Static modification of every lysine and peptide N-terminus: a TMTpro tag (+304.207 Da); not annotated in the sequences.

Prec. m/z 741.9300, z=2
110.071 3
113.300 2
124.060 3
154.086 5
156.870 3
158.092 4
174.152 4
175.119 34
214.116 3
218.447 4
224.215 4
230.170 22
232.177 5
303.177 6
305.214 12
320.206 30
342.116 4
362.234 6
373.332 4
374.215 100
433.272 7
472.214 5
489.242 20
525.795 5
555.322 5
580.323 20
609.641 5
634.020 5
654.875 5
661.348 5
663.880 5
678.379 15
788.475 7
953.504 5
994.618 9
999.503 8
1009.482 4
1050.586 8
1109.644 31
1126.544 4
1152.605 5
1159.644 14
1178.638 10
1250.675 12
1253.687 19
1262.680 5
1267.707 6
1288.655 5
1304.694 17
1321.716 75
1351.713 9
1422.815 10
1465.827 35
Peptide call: QKEDAQR (prob. 90%)
PTMs: only the fixed ones | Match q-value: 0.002 | Order not shown by the fragments: K2-E3
Peak identities: 175.119 y1; 303.177 y2; 374.215 y3; 489.242 y4; 1050.586 y6; 525.795 y6²⁺; 433.272 b1; 994.618 b3; 1109.644 b4; 555.322 b4²⁺; 654.875 b6²⁺; 158.092 y1-NH3; 472.214 y4-NH3; 305.214 whole tag

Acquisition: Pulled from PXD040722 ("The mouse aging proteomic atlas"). The sample is from Mus musculus. Experimental condition: strain: C57BL/6J; genotype: wild type; mixed in run: ages 6, 15, 24 and 30 months. The digest was prepared with trypsin. The data come from Orbitrap Fusion Lumos.